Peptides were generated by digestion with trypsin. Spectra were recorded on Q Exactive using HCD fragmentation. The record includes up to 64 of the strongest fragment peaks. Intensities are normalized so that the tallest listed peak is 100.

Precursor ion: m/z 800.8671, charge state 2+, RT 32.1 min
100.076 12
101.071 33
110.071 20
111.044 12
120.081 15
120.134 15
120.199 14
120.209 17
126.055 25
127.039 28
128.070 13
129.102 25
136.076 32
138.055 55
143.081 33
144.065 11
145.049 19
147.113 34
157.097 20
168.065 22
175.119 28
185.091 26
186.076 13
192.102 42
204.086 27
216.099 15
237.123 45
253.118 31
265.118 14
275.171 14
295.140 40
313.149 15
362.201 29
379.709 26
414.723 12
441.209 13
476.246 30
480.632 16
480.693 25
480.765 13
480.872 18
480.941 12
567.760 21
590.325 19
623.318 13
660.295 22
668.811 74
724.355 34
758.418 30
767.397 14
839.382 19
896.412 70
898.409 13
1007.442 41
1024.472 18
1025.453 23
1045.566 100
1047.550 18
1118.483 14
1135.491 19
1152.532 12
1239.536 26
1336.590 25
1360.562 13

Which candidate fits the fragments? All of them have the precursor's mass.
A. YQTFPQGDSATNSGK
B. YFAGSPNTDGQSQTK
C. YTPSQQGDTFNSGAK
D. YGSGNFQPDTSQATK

Option C: YTPSQQGDTFNSGAK.

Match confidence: confident, 99%
Peak labels: 101.071 [Imm-Q], 120.081 [Imm-F], 129.102 [y1-H2O], 136.076 [Imm-Y], 147.113 [y1], 216.099 [SGA internal], 237.123 [a2], 265.118 [b2], 275.171 [y3], 295.140 [PSQ-H2O internal], 313.149 [PSQ internal], 362.201 [y4], 441.209 [PSQQ internal], 476.246 [y5], 567.760 [y11-H2O++], 623.318 [y6], 660.295 [y13-NH3++], 668.811 [y13++], 724.355 [y7], 839.382 [y8], 896.412 [y9], 1007.442 [y10-NH3], 1024.472 [y10], 1135.491 [y11-NH3], 1152.532 [y11], 1239.536 [b11], 1336.590 [y13]